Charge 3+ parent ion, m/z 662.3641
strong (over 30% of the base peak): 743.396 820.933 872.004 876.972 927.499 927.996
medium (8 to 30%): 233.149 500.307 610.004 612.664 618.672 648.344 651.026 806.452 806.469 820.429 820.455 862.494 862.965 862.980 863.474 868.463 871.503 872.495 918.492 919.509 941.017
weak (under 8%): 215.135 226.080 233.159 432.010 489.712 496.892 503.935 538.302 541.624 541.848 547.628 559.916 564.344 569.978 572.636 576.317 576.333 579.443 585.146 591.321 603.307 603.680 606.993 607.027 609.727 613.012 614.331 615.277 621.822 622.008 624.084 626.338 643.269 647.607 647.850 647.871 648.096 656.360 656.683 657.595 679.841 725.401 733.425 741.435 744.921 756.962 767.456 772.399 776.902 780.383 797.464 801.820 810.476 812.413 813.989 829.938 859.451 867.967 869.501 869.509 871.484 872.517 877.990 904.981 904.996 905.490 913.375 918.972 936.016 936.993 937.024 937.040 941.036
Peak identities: 876.972 [b16(2+)], 927.996 [b17(2+) M+1], 872.004 [y16(2+) M+1], 927.499 [b17(2+)], 743.396 [b13(2+)], 500.307 [y5], 871.503 [y16(2+)], 233.149 [y2], 868.463 [b16-17(2+)], 863.474 [y16-17(2+) M+1], 918.492 [b17-18(2+)], 820.429 [b15(2+)], 862.494 [y16-18(2+)], 862.980 [y16-17(2+)], 615.277 [a6], 656.683 [precursor-17(3+)], 867.967 [b16-18(2+)], 643.269 [b6], 656.360 [precursor-18(3+)], 813.989 [y15(2+)], 918.972 [b17-17(2+)], 215.135 [y2-18], 756.962 [y14(2+)], 936.016 [y17(2+)], 226.080 [b2-18]
Best match: NEDNGIIKAFRNIPGITL - 0.99
Calculated mass: 1984.0742 Da
Backbone bonds with an ion: 9 of 17
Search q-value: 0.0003
Precursor neutral mass: 1984.070 Da

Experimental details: This sample is of Mus musculus origin. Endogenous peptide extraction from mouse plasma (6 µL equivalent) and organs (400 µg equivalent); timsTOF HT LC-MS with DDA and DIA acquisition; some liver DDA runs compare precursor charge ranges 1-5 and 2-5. Sample preparation did not include digestion with a protease. Tandem mass spectra were obtained on timsTOF HT.